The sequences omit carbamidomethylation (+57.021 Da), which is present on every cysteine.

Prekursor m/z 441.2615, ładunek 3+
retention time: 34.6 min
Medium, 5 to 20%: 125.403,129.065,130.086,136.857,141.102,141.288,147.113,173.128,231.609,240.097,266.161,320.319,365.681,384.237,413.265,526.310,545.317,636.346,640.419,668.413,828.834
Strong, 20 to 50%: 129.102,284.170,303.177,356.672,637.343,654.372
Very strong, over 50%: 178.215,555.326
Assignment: RAVDLIQK[GG]HK - very high, 99%
Modified residues: a diglycine remnant of ubiquitin on K8 | Elemental formula: C57H100N20O16 | Precursor error: +0.0 ppm | Matched intensity: 49% | Bonds covered: 5 of 9 | Organism: Homo sapiens | Neutral mass: 1320.763 Da
Assignments: 129.102 -> y1-H2O, 130.086 -> y1-NH3, 147.113 -> y1, 266.161 -> y2-H2O, 284.170 -> y2, 384.237 -> y5++, 526.310 -> y3, 555.326 -> b5, 637.343 -> y4-NH3, 640.419 -> a6, 654.372 -> y4, 668.413 -> b6

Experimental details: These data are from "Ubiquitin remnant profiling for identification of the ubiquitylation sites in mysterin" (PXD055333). This sample is of Homo sapiens origin. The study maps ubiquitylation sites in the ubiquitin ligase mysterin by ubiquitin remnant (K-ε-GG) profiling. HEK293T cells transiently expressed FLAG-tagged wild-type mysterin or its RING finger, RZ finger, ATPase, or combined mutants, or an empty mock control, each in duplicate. Experimental condition: strain: HEK293T; material: cells; genotype: mysterin RZ finger mutant (H4509A) overexpression; extract: K-ε-GG ubiquitin remnant peptide enrichment. Protease for the digest: trypsin. MS/MS on Orbitrap Fusion Lumos, fragmentation by HCD.